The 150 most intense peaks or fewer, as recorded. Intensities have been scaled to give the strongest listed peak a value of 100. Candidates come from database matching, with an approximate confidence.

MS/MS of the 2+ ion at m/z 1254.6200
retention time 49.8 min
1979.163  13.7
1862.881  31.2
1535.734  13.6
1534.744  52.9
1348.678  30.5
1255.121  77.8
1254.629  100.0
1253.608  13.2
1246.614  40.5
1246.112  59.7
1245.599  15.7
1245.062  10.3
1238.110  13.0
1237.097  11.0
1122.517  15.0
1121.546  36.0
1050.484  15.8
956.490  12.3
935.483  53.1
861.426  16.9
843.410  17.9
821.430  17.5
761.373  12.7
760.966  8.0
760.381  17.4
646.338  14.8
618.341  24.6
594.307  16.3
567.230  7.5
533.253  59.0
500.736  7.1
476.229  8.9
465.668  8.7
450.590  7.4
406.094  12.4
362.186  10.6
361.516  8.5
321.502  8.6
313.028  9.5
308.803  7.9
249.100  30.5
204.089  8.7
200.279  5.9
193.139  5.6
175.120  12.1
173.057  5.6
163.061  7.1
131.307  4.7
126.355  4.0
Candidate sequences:
1. [Gln->pyro-Glu]-QHLNGINTLGENIADNGGLGQAYR - 99%
Monoisotopic mass: 2507.2153 Da | Explained intensity: 72% | Protein: Neprilysin (MME, P08473) | Protein's organism: Homo sapiens | Precursor neutral mass: 2507.225 Da | Order not shown by the fragments: Q1-H2, G10-E11, N12-I13, A14-D15, G17-L19, G20-Y23
Peak labels:
- parent^2, 1254.629
- parent^2 13C, 1255.121
- parent-NH3^2, 1246.112
- b5, 533.253
- y9, 935.483
- y15, 1534.744
- parent-NH3^2 13C, 1246.614
- y11, 1121.546
- b2, 249.100
- y13, 1348.678
- a6, 618.341
- b8-H2O, 843.410
- y8, 821.430
- b7, 760.381
- b8, 861.426
- y5, 594.307
- b6, 646.338
- y15 13C, 1535.734
- b9-H2O, 956.490
- y1, 175.120
- b3, 362.186
- b4, 476.229

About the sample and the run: Material from Homo sapiens was analysed. Fragmentation was carried out by HCD.